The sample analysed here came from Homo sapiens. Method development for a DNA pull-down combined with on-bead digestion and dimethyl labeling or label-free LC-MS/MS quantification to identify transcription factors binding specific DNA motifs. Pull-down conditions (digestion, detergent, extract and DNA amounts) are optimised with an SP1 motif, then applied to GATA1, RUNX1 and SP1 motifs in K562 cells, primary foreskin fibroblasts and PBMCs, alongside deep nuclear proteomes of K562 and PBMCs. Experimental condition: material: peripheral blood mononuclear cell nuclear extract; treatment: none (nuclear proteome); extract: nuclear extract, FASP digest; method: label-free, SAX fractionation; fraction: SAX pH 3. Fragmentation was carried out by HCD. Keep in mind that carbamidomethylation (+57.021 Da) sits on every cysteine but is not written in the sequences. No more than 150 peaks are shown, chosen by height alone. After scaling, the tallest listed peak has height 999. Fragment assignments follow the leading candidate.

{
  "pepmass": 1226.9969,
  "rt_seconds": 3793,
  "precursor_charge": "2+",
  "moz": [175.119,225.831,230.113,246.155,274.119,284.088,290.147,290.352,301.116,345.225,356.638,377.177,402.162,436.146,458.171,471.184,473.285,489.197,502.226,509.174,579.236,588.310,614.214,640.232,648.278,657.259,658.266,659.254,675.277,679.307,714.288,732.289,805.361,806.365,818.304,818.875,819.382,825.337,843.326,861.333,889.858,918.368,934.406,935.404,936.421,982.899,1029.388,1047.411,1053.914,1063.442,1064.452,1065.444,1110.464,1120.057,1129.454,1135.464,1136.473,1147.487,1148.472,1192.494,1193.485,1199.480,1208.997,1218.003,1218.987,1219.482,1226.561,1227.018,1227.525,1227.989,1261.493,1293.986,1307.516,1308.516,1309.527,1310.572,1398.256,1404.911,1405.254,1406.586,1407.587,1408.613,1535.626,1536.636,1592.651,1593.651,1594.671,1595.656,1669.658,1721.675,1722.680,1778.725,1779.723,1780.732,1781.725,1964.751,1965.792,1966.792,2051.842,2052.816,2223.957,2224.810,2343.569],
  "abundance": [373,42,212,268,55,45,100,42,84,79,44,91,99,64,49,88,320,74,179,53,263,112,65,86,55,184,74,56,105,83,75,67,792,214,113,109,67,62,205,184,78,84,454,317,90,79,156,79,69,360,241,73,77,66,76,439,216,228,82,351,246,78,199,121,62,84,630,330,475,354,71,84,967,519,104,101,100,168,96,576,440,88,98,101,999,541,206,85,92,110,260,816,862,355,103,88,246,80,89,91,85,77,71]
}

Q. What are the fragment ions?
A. 175.119 y1+ +R, 246.155 y2+ +A, 345.225 y3+ +V, 473.285 y4+ +Q, 588.310 y5+ +D, 805.361 y7+ +GC, 934.406 y8+ +E, 1063.442 y9+ +E, 1192.494 y10+ +E, 1307.516 y11+ +D, 1406.586 y12+ +V, 1535.626 y13+ +E, 1592.651 y14+ +G, 1721.675 y15+ +E, 1778.725 y16+ +G, 889.858 y16++, 982.899 y17++ +W, 2051.842 y18+ +S, 230.113 b2+ +TQ, 402.162 b4+ +GD, 489.197 b5+ +S, 675.277 b6+ +W, 732.289 b7+ +G, 861.333 b8+ +E, 918.368 b9+ +G, 1047.411 b10+ +E, 1261.493 b12+ +VD, 471.184 b5-H2O+, 657.259 b6-H2O+, 714.288 b7-H2O+, 843.326 b8-H2O+, 1029.388 b10-H2O+, 1129.454 b11-NH3+, 1218.003 prec-H2O++, 274.119 internal-SW, 301.116 internal-QGD, 658.266 b6-H2O+ M+1, 806.365 y7+ M+1, 935.404 y8+ M+1, 1064.452 y9+ M+1, 1308.516 y11+ M+1, 1309.527 y11+ M+2, 1407.587 y12+ M+1, 1536.636 y13+ M+1, 1593.651 y14+ M+1, 1779.723 y16+ M+1, 1780.732 y16+ M+2, 1781.725 y16+ M+3

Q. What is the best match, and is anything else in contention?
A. TQGDSWGEGEVDEEEGCDQVAR 99%

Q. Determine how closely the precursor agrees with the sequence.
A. The deviation from the calculated m/z of 1226.9933 is +2.9 ppm.